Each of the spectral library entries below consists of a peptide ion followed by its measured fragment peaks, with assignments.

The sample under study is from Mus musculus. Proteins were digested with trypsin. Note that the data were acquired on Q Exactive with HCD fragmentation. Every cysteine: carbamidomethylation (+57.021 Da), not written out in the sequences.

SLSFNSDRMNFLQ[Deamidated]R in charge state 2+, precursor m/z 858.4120
-----
120.081   18 = imm(F)
129.103   19
130.087   5
136.076   4
147.113   11
173.129   39 = a2
175.119   85 = y1
201.124   19 = b2
207.113   10
215.139   3 = internal LQ[Deamidated]-CO
228.966   3
228.985   3
243.134   5 = internal LQ[Deamidated]
269.125   9
270.146   4 = b3-H2O
287.137   6 = y2-NH3
288.157   15 = b3
304.163   8 = y2
400.218   4 = y3-NH3
443.176   9
483.254   100 = y7^2+
503.267   16
556.261   3
584.282   4 = y9^2+
632.788   5 = y10-NH3^2+
641.305   4 = y10^2+
661.331   7 = y5-NH3
678.354   10 = y5
714.840   8 = y11^2+
741.331   3
749.847   4 = y12-NH3^2+
751.327   4 = b7
772.895   3
791.381   3
809.398   11 = y6
837.403   9
840.391   3
841.397   13
843.407   18
849.407   57 = parent-H2O^2+
849.905   72 = parent-NH3^2+
946.486   16
948.474   4 = y7-NH3
965.498   9 = y7
980.480   10
1037.012   8
1063.502   9 = y8-NH3
1100.552   18
1150.528   17 = y9-NH3
1152.526   8 = b10
1215.611   5
1264.580   22 = y10-NH3
1271.582   4 = a11
1299.588   4 = b11
1389.709   6
1395.646   4 = b12-NH3
1411.644   3 = y11-NH3
1412.649   14 = b12
1481.658   4
1498.677   13 = y12-NH3
1513.715   8 = a13
1541.700   41 = b13
1543.679   4
1560.727   4
-----
Probability: 0.99